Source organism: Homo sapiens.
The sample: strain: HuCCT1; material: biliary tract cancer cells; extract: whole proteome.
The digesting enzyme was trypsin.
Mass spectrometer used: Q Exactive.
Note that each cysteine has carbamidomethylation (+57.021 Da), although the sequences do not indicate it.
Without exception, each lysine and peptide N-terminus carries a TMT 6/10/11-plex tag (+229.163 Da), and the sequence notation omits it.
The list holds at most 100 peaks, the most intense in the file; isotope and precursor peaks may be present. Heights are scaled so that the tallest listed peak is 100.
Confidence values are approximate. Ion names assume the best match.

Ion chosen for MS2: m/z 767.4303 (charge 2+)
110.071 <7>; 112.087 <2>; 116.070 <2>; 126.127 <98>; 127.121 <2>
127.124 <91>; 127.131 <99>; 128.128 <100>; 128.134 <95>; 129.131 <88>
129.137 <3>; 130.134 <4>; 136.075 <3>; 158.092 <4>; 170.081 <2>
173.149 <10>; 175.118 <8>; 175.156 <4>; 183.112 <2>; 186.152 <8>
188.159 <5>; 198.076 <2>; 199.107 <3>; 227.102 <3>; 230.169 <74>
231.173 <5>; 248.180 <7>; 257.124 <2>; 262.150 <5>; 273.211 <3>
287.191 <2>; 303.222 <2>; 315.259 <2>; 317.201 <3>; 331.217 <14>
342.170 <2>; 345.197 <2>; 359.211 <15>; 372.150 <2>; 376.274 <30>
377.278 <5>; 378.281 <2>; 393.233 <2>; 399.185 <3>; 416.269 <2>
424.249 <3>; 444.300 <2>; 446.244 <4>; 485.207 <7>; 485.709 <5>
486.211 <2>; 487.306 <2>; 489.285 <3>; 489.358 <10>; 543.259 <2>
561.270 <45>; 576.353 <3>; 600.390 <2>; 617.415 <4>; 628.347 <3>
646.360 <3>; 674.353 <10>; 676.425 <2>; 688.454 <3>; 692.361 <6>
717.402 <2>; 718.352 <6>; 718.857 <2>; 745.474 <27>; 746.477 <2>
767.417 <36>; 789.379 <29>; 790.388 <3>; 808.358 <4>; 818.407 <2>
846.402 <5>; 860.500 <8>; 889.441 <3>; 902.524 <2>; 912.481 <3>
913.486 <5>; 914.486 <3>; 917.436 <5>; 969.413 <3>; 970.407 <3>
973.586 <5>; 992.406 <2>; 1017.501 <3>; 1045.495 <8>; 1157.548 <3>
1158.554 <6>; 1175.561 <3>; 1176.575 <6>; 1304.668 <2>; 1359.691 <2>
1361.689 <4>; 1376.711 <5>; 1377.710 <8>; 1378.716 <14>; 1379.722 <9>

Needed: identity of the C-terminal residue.
Lysine, symbol K.

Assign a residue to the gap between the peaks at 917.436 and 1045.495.
A residue mass of 128.059, that of glutamine (Q), matches the observed gap of 128.059.

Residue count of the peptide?
Number of residues: 10.

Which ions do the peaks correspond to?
[(376.274, "y(1) +K"), (489.358, "y(2) +I"), (617.415, "y(3) +Q"), (688.454, "y(4) +A"), (745.474, "y(5) +G"), (860.500, "y(6) +N[Deamidated]"), (973.586, "y(7) +L"), (359.211, "b(1) +E"), (446.244, "b(2) +S"), (561.270, "b(3) +D"), (674.353, "b(4) +L"), (789.379, "b(5) +N[Deamidated]"), (846.402, "b(6) +G"), (917.436, "b(7) +A"), (1045.495, "b(8) +Q"), (600.390, "y(3)-NH3"), (543.259, "b(3)-H2O"), (331.217, "a(1)"), (646.360, "a(4)"), (818.407, "a(6)"), (889.441, "a(7)"), (1017.501, "a(8)"), (257.124, "internal GAQ"), (372.150, "internal N[Deamidated]GAQ"), (230.169, "intact tag"), (126.127, "tag reporter"), (127.121, "tag reporter"), (127.124, "tag reporter"), (127.131, "tag reporter"), (128.128, "tag reporter"), (128.134, "tag reporter"), (129.131, "tag reporter"), (129.137, "tag reporter"), (130.134, "tag reporter"), (231.173, "intact tag M+1"), (377.278, "y(1) M+1"), (378.281, "y(1) M+2"), (746.477, "y(5) M+1"), (790.388, "b(5) M+1")]

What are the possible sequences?
1. ESDLN[Deamidated]GAQIK (99%)

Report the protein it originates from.
Lamin-B1 (LMNB1, P20700), residues 125 to 134.

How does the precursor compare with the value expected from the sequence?
Calculated m/z 767.4299 implies an error of +0.6 ppm.